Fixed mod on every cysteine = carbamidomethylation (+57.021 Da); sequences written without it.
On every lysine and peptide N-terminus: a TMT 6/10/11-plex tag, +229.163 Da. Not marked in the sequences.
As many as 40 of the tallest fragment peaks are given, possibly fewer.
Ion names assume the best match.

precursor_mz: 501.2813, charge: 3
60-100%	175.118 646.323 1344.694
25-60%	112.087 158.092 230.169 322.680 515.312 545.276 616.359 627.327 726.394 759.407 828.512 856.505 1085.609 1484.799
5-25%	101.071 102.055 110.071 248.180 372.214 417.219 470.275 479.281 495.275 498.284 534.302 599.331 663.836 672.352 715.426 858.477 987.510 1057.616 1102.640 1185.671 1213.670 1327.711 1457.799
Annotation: y1 175.118 | y3 417.219 | y4 545.276 | y5 646.323 | y6 759.407 | y7 858.477 | y8 987.510 | b2 515.312 | b3^2+ 322.680 | b4^2+ 372.214 | b5 856.505 | b6^2+ 479.281 | b7 1085.609 | b8 1213.670 | b9 1327.711 | y1-NH3 158.092 | b2-NH3 498.284 | b3-NH3 627.327 | b4-NH3 726.394 | b6-H2O^2+ 470.275 | b7-H2O^2+ 534.302 | a3 616.359 | a5 828.512 | a7 1057.616 | a8 1185.671 | prec-H2O^3+ 495.275 | imm Q 101.071 | imm E 102.055 | imm R-NH3 112.087 | cleaved tag 230.169
Hits:
1) EREVITQQNR	99%
Mods: only the fixed ones; Intensity explained: 75%; Bonds covered: 8 of 9; Protein match: Guanylate-binding protein (NEMVEDRAFT_v1g200212, A7RPM0); Protein positions: 530-539

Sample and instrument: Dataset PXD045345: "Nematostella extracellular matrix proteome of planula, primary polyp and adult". Source species: Nematostella vectensis. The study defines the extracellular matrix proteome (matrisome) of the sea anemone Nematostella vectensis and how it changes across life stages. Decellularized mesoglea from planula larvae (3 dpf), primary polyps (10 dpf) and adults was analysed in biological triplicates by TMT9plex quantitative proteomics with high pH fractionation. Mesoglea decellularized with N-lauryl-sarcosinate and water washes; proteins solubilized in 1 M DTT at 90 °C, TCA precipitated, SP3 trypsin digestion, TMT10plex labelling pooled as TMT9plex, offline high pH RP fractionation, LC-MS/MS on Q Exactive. Conditions of this sample: material: decellularized mesoglea (extracellular matrix). Protease for the digest: trypsin. The experiment used Q Exactive as its mass spectrometer.